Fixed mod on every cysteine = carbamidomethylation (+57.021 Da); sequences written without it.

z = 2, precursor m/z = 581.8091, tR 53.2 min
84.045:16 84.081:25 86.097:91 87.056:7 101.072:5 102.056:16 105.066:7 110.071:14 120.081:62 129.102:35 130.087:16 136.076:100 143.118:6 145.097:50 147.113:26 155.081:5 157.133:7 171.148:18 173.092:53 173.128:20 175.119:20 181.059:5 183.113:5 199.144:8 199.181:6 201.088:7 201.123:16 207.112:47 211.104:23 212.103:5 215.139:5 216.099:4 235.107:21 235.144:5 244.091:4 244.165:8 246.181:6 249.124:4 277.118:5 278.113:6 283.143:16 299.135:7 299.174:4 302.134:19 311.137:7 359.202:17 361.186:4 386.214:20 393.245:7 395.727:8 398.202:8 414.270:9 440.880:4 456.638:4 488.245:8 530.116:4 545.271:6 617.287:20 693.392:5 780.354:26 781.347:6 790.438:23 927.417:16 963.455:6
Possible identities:
1. TAEAPSNVFVK | 99%
PTMs: none | Formula: C52H83N13O17 | Theoretical neutral mass: 1161.6030 Da | Precursor mass error: +0.6 ppm | Backbone bonds with an ion: 7 of 10 | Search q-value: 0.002 | Precursor neutral mass: 1161.604 Da
What each peak is:
  147.113 y1 +K
  246.181 y2 +V
  393.245 y3 +F
  693.392 y6 +SNV
  790.438 y7 +P
  395.727 y7^2+
  173.092 b2 +TA
  302.134 b3 +E
  129.102 y1-18
  130.087 y1-17
  155.081 b2-18
  145.097 a2
  299.135 int(PSN)
  361.186 int(NVF)
  398.202 int(PSNV)
  545.271 int(PSNVF)
  84.045 E-18 immonium
  84.081 K-17 immonium
  87.056 N immonium
  102.056 E immonium
  120.081 F immonium

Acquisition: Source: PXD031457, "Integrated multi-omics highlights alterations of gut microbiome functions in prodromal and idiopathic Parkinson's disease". The proteins underwent trypsin digestion. Which instrument? Q Exactive HF.